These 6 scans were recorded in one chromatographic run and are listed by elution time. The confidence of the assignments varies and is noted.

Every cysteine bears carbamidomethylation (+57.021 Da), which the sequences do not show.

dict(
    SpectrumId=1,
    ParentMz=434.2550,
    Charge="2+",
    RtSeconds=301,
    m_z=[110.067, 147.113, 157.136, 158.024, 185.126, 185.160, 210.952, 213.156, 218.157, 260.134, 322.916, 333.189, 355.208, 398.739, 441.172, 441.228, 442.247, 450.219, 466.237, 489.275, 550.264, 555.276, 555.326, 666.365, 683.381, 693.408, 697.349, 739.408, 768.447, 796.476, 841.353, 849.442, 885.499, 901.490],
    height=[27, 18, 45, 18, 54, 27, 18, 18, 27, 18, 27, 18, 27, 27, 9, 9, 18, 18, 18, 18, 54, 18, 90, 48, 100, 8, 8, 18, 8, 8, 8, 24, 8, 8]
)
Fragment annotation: 147.113 y1+; 157.136 a2+; 185.126 b2+; 333.189 y6-H2O++; 355.208 y3+; 398.739 y7++; 555.326 y5+; 666.365 y6-NH3+; 683.381 y6+; 796.476 y7+
Assignment: ALQSIHAK
P(correct): 80%
Measured neutral mass: 866.495 Da

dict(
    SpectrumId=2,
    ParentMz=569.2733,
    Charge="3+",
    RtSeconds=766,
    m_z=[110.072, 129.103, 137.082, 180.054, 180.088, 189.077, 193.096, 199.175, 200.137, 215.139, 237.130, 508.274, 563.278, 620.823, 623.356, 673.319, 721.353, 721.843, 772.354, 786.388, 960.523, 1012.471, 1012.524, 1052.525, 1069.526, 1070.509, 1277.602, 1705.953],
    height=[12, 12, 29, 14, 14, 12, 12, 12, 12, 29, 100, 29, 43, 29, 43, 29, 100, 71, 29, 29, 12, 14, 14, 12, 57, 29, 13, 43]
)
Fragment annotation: 129.103 y1-H2O+; 563.278 precursor-H2O+++; 623.356 y5+; 721.353 y13++; 1012.524 y8+; 1052.525 y9-NH3+; 1069.526 y9+
Assignment: TYSDAVGPEYANKYK
P(correct): 90%
Modified residues: none
Monoisotopic mass: 1704.7995 Da
Bonds covered: 4 of 14
Measured neutral mass: 1704.798 Da
Order not shown by the fragments: T1-Y2, S3-V6, P8-Y10, A11-K15

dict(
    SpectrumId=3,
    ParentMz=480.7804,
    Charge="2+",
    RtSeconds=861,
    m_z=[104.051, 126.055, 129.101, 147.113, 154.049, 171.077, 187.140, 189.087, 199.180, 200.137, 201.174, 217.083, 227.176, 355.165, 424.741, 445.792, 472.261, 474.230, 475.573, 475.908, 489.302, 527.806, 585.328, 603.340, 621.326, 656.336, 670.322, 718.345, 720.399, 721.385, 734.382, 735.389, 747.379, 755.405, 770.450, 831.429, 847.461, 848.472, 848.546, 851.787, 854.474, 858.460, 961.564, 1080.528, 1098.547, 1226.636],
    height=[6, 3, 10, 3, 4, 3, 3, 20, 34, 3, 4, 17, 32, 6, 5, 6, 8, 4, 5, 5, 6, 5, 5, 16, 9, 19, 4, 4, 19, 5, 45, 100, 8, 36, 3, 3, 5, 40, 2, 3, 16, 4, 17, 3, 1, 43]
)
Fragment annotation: 104.051 imm M; 129.101 y1-H2O+; 147.113 y1+; 199.180 a2+; 227.176 b2+; 472.261 b4+; 489.302 y4+; 585.328 y5-H2O+; 603.340 y5+; 734.382 y6+; 847.461 y7+
Assignment: ILMNTQIK
P(correct): 90%
Modified residues: none
Monoisotopic mass: 959.5474 Da
Bonds covered: 5 of 7
Measured neutral mass: 959.546 Da
Order not shown by the fragments: T5-I7
Probably co-isolated: SEGDSLVVDGHSIK [z=3] - 217.083 b2+; 656.336 y6+; 755.405 y7+; 854.474 y8+; 1226.636 y12+

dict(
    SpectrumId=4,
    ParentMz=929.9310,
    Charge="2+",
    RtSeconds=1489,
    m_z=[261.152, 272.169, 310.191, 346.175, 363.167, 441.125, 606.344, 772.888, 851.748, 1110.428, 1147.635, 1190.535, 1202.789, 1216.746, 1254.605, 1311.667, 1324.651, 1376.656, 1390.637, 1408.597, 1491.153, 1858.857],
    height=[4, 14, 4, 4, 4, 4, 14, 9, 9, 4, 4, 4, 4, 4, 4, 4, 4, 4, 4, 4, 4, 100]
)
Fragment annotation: 272.169 y2+; 1324.651 y12+; 1858.857 precursor+
Assignment: MTGMNDNNAAIPQQTPR
P(correct): 45%
Measured neutral mass: 1857.847 Da

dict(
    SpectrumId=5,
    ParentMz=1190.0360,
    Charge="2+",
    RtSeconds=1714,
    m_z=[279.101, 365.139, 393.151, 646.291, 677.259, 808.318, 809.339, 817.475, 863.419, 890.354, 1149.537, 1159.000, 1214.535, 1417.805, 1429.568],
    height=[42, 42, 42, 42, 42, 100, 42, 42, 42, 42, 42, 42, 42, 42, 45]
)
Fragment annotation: 279.101 b2+; 365.139 a3+; 646.291 b6-H2O+; 677.259 y6-NH3+; 808.318 y7+; 809.339 b7-H2O+; 1149.537 y10+
Assignment: YDNTLGYFAANEVINDEDSTK
P(correct): 40%
Measured neutral mass: 2378.057 Da

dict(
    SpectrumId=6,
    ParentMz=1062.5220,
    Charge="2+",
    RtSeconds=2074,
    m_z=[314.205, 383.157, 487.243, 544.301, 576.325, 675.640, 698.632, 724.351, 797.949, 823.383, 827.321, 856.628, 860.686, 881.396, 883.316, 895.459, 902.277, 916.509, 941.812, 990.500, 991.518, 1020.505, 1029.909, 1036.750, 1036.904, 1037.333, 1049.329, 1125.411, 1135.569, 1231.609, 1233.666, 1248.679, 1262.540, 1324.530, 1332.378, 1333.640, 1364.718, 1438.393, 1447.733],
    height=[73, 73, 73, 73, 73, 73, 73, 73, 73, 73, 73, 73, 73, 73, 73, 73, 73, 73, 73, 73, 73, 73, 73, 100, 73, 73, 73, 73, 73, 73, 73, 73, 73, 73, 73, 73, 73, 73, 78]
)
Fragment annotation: 314.205 b3+; 724.351 y13++; 1020.505 y9+; 1333.640 y12+
Assignment: LSLEFSNAQNSLNELMSAR
P(correct): 70%
Measured neutral mass: 2123.029 Da

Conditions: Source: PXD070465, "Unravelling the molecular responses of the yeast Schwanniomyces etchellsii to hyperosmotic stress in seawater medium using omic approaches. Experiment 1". Recorded for this sample: organism: Schwanniomyces etchellsii; strain: CECT 11406; material: yeast cells. The proteins underwent trypsin digestion. Recorded on TripleTOF 6600+.